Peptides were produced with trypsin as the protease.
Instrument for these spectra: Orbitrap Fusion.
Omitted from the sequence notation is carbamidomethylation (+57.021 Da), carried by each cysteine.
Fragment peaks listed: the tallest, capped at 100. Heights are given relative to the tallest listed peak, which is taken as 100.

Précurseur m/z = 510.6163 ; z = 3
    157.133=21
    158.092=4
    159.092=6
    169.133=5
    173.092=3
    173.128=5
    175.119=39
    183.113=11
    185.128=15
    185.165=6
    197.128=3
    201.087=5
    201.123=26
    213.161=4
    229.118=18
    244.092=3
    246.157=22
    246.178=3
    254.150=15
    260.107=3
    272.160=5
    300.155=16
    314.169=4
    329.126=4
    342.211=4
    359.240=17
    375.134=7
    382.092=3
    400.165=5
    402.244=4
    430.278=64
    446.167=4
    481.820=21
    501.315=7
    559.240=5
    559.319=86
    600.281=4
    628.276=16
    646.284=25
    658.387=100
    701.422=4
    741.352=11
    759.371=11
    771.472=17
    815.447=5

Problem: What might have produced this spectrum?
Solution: LSAMGADLIVEALAR
Estimated confidence: 99%
Could also be: none

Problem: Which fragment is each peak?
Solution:
658.387: y6
559.319: y5
430.278: y4
175.119: y1
201.123: b2
646.284: b7
246.157: y2
157.133: internal-AL-CO
229.118: internal-DL
359.240: y3
771.472: y7
628.276: b7-H2O
300.155: internal-ADL
185.128: internal-AL
254.150: b3-H2O
183.113: b2-H2O
759.371: b8
741.352: b8-H2O
375.134: internal-MGAD
185.165: internal-IV-CO
201.087: internal-EA
173.128: a2
272.160: b3
314.169: internal-EAL
342.211: y3-NH3
158.092: y1-NH3
213.161: internal-IV
173.092: internal-EA-CO
260.107: internal-AMG
244.092: internal-GAD

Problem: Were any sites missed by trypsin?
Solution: No missed cleavages.